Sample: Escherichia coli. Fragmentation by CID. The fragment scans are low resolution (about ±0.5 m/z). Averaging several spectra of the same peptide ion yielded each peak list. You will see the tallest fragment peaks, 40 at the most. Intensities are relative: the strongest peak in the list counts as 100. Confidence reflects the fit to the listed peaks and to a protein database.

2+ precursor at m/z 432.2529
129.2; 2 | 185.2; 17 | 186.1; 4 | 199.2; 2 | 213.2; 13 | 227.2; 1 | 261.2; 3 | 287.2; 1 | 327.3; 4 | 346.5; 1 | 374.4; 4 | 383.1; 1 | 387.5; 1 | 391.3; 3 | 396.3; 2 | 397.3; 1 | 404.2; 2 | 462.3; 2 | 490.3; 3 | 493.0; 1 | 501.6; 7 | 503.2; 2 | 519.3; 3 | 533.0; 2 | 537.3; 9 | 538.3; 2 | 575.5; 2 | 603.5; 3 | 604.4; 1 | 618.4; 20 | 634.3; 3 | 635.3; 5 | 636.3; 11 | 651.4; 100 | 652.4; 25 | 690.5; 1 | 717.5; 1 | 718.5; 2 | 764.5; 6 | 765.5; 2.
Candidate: VINYLNK (0.99)
Source protein: Bacterioferritin (bfr, P0ABD3) | Taxon: Escherichia coli
Assignments: 261.2: y2, 374.4: y3, 537.3: y4, 651.4: y5, 764.5: y6, 213.2: b2, 327.3: b3, 490.3: b4, 603.5: b5, 519.3: y4-H2O, 634.3: y5-NH3, 185.2: a2, 538.3: y4 isotope, 604.4: b5 isotope, 652.4: y5 isotope, 765.5: y6 isotope